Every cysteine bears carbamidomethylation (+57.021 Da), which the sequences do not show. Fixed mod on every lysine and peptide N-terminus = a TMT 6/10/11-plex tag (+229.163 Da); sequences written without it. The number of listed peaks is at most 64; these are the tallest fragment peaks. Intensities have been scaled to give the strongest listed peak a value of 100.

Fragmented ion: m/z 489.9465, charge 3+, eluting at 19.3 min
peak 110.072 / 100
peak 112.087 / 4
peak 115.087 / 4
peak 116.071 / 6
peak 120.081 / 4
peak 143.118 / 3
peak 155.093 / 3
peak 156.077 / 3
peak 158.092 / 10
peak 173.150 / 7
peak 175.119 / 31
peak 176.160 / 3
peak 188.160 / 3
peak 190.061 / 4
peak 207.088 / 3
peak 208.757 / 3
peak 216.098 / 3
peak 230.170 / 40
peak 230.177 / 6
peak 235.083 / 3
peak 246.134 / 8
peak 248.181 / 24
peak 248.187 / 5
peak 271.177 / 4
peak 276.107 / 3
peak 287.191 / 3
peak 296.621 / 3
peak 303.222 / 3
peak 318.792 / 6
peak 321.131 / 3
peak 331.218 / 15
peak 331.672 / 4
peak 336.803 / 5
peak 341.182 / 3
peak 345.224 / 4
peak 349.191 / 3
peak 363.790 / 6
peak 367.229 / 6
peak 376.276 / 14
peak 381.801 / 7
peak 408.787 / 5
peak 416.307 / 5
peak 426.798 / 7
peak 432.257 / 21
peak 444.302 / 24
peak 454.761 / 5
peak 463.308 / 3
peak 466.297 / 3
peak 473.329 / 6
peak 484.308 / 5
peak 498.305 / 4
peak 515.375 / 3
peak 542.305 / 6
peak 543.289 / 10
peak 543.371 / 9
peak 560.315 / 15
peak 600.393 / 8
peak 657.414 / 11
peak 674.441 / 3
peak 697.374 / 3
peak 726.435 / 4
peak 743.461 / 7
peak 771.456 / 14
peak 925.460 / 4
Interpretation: TLVGGNHQSGIR 0.99
PTMs: only the fixed ones
Chemical formula: C59[13C]4H107N20[15N]O19
Theoretical neutral mass: 1466.8157 Da
Precursor error: +1.4 ppm
Explained intensity: 65%
Bond coverage: 10 of 11
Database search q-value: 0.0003
Protein: F-box DNA helicase 1 (FBH1, Q8NFZ0)
Position in protein: 726-737
Protein's organism: Homo sapiens
Precursor neutral mass: 1466.818 Da
Residues the ladder does not order: G10-I11
Labelled peaks:
imm(H) 110.072
imm(R-NH3) 112.087
y1-NH3 158.092
y1 175.119
internal QS 216.098
tag ion 230.170
y2-NH3 271.177
a1 303.222
b1 331.218
y3 345.224
y6++ 349.191
a2 416.307
y4 432.257
b2 444.302
b7++ 454.761
a3 515.375
y5-H2O 542.305
y5-NH3 543.289
b3 543.371
y5 560.315
b4 600.393
b5 657.414
y6 697.374
a6 743.461
b6 771.456
y9 925.460

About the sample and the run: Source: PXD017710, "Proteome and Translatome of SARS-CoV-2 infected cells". Material from Homo sapiens was analysed. Sample details: run type: fraction series; material: cells; fraction: 8. Enzyme: trypsin. Instrument: Q Exactive HF, HCD.